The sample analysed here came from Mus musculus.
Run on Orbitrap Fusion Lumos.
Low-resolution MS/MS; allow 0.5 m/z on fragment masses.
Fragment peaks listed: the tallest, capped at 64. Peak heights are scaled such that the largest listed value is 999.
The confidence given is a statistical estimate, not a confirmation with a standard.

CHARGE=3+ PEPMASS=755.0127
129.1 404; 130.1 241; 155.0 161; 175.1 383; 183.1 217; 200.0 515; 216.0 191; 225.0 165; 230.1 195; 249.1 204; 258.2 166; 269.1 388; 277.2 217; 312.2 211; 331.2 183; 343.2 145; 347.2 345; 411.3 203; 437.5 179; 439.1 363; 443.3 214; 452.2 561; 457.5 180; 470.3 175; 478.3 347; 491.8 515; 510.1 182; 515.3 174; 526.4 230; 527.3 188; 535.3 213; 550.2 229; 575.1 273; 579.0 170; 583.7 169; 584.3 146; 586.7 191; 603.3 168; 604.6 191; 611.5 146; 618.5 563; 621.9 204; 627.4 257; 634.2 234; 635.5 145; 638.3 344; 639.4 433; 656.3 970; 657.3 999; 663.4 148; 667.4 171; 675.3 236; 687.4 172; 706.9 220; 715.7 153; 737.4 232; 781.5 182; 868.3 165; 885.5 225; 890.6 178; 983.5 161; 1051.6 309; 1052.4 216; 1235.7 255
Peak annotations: 175.1 -> y1, 183.1 -> b2-NH3, 200.0 -> b2, 269.1 -> b3-H2O, 312.2 -> y2, 443.3 -> y7²⁺, 550.2 -> y4, 618.5 -> y11-H3PO4²⁺ or y10²⁺, 667.4 -> y11²⁺, 687.4 -> y5, 885.5 -> y7, 890.6 -> y17-H3PO4²⁺, 983.5 -> y19-H3PO4²⁺, 1051.6 -> y9-H3PO4
Candidate sequences:
- AQSVSLEGSAPSPS(+79.97)PTHTHHR	35%
- AQSVSLEGSAPS(+79.97)PSPTHTHHR	35%
- AQSVSLEGS(+79.97)APSPSPTHTHHR	15%
- AQSVS(+79.97)LEGSAPSPSPTHTHHR	5%
Positional isomers that this scan does not fully resolve.
Protein's organism: Mus musculus
Precursor neutral mass: 2262.016 Da